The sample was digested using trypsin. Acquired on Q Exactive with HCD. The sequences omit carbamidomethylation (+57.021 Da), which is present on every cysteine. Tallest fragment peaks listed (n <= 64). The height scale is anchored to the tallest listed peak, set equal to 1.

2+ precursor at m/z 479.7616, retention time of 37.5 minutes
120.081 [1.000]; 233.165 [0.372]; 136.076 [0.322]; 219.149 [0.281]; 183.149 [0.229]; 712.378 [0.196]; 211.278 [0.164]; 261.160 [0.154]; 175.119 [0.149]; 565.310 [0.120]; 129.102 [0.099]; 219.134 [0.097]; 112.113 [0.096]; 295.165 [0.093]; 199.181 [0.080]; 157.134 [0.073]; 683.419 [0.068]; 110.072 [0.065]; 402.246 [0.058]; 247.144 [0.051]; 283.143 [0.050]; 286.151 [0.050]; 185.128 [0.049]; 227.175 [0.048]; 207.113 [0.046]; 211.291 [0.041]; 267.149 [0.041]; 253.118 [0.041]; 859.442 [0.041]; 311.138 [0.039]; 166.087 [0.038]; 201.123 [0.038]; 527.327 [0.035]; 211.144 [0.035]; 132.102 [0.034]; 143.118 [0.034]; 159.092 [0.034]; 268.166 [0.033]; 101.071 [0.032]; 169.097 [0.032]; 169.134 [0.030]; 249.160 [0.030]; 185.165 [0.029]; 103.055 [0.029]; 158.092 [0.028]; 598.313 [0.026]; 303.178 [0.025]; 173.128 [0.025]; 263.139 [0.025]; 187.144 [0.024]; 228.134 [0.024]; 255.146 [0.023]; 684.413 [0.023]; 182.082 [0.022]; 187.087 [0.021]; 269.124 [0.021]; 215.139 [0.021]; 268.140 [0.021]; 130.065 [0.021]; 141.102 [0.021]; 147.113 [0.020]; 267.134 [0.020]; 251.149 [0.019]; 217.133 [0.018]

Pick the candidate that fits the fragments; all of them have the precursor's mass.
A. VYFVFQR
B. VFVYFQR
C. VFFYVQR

VFFYVQR, choice C.

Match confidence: high, 99%
Fragment annotation:
y_1	175.119
y_2	303.178
y_3	402.246
y_4	565.310
y_5	712.378
y_6	859.442
b_2	247.144
y_1-17	158.092
y_2-17	286.151
a_2	219.149
VQ internal	228.134
YV internal	263.139
FY-28 internal	283.143
FY internal	311.138
imm(Q)	101.071
imm(F)	120.081
imm(Y)	136.076